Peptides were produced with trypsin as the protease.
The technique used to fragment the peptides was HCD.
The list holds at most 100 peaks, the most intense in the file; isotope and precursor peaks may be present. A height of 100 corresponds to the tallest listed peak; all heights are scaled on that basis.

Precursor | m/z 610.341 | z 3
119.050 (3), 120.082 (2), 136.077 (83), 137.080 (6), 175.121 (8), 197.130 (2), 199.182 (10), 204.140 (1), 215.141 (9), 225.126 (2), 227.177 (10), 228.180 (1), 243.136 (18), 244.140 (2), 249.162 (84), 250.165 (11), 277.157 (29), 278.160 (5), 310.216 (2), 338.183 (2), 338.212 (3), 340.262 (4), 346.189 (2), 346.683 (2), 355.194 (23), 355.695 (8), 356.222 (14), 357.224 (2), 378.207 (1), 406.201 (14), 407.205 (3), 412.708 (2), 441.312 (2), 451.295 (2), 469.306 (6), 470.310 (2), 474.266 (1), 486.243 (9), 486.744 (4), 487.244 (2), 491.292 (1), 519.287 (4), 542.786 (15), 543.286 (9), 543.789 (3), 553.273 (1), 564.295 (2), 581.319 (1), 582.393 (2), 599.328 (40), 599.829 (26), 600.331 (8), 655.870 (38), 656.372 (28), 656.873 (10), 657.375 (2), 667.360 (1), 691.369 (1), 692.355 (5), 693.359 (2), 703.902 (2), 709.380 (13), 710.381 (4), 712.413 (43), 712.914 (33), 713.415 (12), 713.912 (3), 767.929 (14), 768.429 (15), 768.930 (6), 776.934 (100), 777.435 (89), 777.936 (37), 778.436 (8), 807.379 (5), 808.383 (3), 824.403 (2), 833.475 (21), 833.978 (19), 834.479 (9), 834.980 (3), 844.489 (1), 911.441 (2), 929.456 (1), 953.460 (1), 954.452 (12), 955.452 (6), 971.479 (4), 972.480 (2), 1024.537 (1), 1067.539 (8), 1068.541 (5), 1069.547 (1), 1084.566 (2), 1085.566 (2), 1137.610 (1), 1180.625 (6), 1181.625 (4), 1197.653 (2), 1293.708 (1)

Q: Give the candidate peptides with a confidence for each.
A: YLELILLFDQSRYR 99%

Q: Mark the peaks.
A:
y1	175.12
y2	338.18
y4	581.32
y5	709.38
y5^2	355.19
y6	824.40
y6^2	412.71
y7	971.48
y7^2	486.24
y8	1084.57
y8^2	542.79
y9	1197.65
y9^2	599.33
y10^2	655.87
y11^2	712.41
y12^2	776.93
y13^2	833.48
b2	277.16
b3	406.20
b4	519.29
y4-NH3	564.30
y5-H2O	691.37
y5-NH3	692.36
y5-H2O^2	346.19
y5-NH3^2	346.68
y6-NH3	807.38
y7-H2O	953.46
y7-NH3	954.45
y8-NH3	1067.54
y9-NH3	1180.63
y10-NH3	1293.71
y11-NH3^2	703.90
y12-H2O^2	767.93
a2	249.16
a3	378.21
a4	491.29
internal LI-CO	199.18
internal LE-CO	215.14
internal LE-H2O	225.13
internal LI	227.18
internal LE	243.14
internal LEL-H2O	338.21
internal LIL	340.26
internal LEL	356.22
internal SRY	407.21
internal LELI	469.31
F immonium	120.08
Y immonium	136.08
Y immonium isotope	137.08
internal LI isotope	228.18
internal LE isotope	244.14
a2 isotope	250.17
b2 isotope	278.16
y5^2 isotope	355.70
internal LEL isotope	357.22
internal LELI isotope	470.31
y7^2 isotope	486.74
y7^2 2nd isotope	487.24
y8^2 isotope	543.29
y8^2 2nd isotope	543.79
y9^2 isotope	599.83
y9^2 2nd isotope	600.33
y10^2 isotope	656.37
y10^2 2nd isotope	656.87
y10^2 3rd isotope	657.38
y5-NH3 isotope	693.36
y5 isotope	710.38
y11^2 isotope	712.91
y11^2 2nd isotope	713.42
y11^2 3rd isotope	713.91
y12-H2O^2 isotope	768.43
y12-H2O^2 2nd isotope	768.93
y12^2 isotope	777.44
y12^2 2nd isotope	777.94
y12^2 3rd isotope	778.44
y6-NH3 isotope	808.38
y13^2 isotope	833.98
y13^2 2nd isotope	834.48
y13^2 3rd isotope	834.98
y7-NH3 isotope	955.45
y7 isotope	972.48
y8-NH3 isotope	1068.54
y8-NH3 2nd isotope	1069.55
y8 isotope	1085.57
y9-NH3 isotope	1181.63

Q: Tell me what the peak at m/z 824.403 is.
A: The peak at m/z 824.403 is the ion y6, which here means the last 6 residues (DQSRYR), charge 1+.

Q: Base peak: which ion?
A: The ion y12^2 accounts for m/z 776.934: the last 12 residues (ELILLFDQSRYR), charge 2+.

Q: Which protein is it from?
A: Disintegrin and metalloproteinase domain-containing protein 30 (ADAM30, Q9UKF2), residues 204 to 217.

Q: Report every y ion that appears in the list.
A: y1, y2, y4, y5, y6, y7, y8, y9, y10, y11, y12 and y13.